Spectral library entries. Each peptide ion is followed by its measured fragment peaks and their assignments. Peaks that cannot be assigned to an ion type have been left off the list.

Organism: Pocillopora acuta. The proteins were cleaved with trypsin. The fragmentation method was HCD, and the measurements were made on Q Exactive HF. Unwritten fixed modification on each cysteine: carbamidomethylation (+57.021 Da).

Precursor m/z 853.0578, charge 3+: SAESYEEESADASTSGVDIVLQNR
1201.656 194 y11
1100.609 466 y10
1013.577 550 y9
956.553 228 y8
857.485 1000 y7
742.458 401 y6
667.252 105 b6
629.374 709 y5
530.306 675 y4
520.202 109 b5-H2O
417.219 330 y3
375.152 86 b4
357.137 93 b4-H2O
289.162 175 y2
288.119 161 b3
217.082 85 int ES
Est. probability: 99%

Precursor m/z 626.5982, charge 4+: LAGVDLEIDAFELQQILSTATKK
1359.772 260 y12
1230.750 432 y11
1117.656 699 y10
1100.631 262 y10-NH3
989.601 795 y9
926.486 273 b9
903.503 322 y16^2
861.543 695 y8
846.962 944 y15^2
789.448 511 y14^2
753.928 673 y13^2
748.456 1000 y7
680.393 600 y12^2
635.372 894 y6
615.875 471 y11^2
569.331 319 b6
550.821 245 y10-NH3^2
463.183 330 int DAFE
456.244 528 b5
438.232 208 b5-H2O
376.254 384 y3
343.160 303 int AGVD
341.218 251 b4
334.137 196 int DAF
313.223 249 a4
277.118 443 int FE
272.122 190 int GVD
249.123 211 int FE-CO
242.150 418 b3
229.118 500 int DL
201.123 323 int LS
185.128 248 b2
Est. probability: 99%